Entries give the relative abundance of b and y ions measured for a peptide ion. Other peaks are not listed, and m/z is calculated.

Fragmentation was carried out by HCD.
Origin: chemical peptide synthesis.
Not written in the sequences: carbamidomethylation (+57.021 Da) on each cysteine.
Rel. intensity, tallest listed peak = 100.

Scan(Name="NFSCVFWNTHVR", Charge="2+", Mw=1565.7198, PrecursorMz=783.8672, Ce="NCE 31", peakList=[
    (175.119, 16, "y1"),
    (262.119, 61, "b2"),
    (274.187, 11, "y2"),
    (349.151, 13, "b3"),
    (406.712, 1, "y6^2"),
    (411.246, 13, "y3"),
    (480.246, 5, "y7^2"),
    (509.181, 5, "b4"),
    (512.294, 17, "y4"),
    (529.780, 2, "y8^2"),
    (608.250, 4, "b5"),
    (609.795, 5, "y9^2"),
    (626.337, 37, "y5"),
    (647.277, 1, "b10^2"),
    (653.311, 9, "y10^2"),
    (726.846, 3, "y11^2"),
    (755.318, 2, "b6"),
    (812.416, 60, "y6"),
    (959.485, 100, "y7"),
    (1055.440, 1, "b8"),
    (1058.553, 36, "y8"),
    (1218.584, 33, "y9"),
    (1293.547, 1, "b10"),
    (1305.616, 49, "y10"),
    (1392.615, 1, "b11"),
    (1452.684, 1, "y11")
])

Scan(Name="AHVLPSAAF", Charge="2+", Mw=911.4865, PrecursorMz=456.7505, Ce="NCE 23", peakList=[
    (166.086, 94, "y1"),
    (209.103, 2, "b2"),
    (237.123, 31, "y2"),
    (308.172, 10, "b3"),
    (338.692, 13, "b7^2"),
    (374.211, 14, "b8^2"),
    (395.193, 1, "y4"),
    (421.256, 21, "b4"),
    (492.245, 4, "y5"),
    (518.309, 1, "b5"),
    (605.329, 7, "y6"),
    (605.341, 7, "b6"),
    (676.378, 74, "b7"),
    (747.415, 100, "b8")
])

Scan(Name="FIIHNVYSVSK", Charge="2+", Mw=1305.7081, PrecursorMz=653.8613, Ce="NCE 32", peakList=[
    (147.113, 27, "y1"),
    (234.145, 73, "y2"),
    (261.160, 74, "b2"),
    (333.213, 11, "y3"),
    (362.711, 1, "b6^2"),
    (374.244, 3, "b3"),
    (420.245, 22, "y4"),
    (467.243, 100, "y8^2"),
    (487.758, 2, "b8^2"),
    (511.303, 15, "b4"),
    (523.785, 52, "y9^2"),
    (580.327, 13, "y10^2"),
    (583.309, 23, "y5"),
    (625.346, 18, "b5"),
    (682.377, 19, "y6"),
    (724.414, 23, "b6"),
    (796.420, 61, "y7"),
    (887.477, 9, "b7"),
    (933.479, 56, "y8"),
    (974.509, 9, "b8"),
    (1046.563, 31, "y9"),
    (1073.578, 2, "b9"),
    (1159.647, 1, "y10"),
    (1160.610, 2, "b10")
])